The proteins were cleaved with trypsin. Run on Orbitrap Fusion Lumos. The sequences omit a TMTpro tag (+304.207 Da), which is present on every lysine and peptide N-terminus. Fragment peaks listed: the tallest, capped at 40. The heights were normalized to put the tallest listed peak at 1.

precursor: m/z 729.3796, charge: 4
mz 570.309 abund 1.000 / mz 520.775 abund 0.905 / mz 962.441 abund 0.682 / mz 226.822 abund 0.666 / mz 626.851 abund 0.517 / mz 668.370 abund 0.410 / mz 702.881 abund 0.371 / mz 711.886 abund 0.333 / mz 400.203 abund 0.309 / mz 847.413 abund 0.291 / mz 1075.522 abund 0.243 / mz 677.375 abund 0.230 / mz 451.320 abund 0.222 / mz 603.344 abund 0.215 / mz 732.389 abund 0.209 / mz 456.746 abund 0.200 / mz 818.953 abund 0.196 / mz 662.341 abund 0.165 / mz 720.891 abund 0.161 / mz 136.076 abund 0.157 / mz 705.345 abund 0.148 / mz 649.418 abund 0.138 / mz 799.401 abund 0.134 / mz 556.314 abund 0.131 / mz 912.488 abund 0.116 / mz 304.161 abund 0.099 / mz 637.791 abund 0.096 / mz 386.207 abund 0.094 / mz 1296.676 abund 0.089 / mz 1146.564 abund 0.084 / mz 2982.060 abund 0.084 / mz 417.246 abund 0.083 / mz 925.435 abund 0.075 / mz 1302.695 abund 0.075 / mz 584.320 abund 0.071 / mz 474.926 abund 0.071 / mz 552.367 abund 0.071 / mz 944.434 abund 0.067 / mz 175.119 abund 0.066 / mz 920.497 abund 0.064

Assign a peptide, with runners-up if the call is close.
NNEHIQVITSLTNALDDESVIER
Est. probability: 0.99

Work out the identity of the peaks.
y1: 175.119
y2: 304.161
y3: 417.246
y5: 603.344
y6: 732.389
y7: 847.413
y8: 962.441
y9: 1075.522
y10: 1146.564
b3: 662.341
b4: 799.401
b4++: 400.203
b5: 912.488
b5++: 456.746
b6++: 520.775
b7++: 570.309
b8++: 626.851
b9++: 677.375
b10++: 720.891
b14++: 920.497
y8-H2O: 944.434
b9-H2O++: 668.370
b10-H2O++: 711.886
b12-H2O++: 818.953